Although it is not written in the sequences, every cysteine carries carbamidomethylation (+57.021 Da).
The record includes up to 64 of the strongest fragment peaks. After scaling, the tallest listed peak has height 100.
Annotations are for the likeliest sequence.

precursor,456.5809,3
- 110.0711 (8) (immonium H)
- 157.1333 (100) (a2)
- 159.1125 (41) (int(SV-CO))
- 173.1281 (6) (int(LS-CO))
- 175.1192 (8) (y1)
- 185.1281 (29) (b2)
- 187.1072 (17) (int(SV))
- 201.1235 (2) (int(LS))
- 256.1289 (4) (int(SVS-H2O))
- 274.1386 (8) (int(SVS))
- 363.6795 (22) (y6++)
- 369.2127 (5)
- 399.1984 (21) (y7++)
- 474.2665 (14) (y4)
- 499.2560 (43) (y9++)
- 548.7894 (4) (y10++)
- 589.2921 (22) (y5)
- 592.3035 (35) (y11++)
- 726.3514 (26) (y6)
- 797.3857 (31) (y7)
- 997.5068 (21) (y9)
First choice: ALSVSLAHDVAER
Certainty: firm, 99%
PTMs: none
Theoretical neutral mass: 1366.7205 Da
Precursor mass error: +0.3 ppm
Share of listed intensity explained: 99%
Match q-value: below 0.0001
Protein's organism: Pseudomonas putida
Residues whose order the peaks leave open: A1-L2, S5-L6, V10-E12

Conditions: Organism of origin: Pseudomonas putida KT2440. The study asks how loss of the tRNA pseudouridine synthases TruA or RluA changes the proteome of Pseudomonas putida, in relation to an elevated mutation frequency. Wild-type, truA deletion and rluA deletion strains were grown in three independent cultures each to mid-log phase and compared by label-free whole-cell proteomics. Recorded for this sample: strain: PaW85 (KT2440 isogenic); material: whole cells; genotype: truA deletion; medium: M9 glucose + casamino acids; time: mid-log phase. Peptides were produced with trypsin as the protease. The instrument was LTQ Orbitrap XL.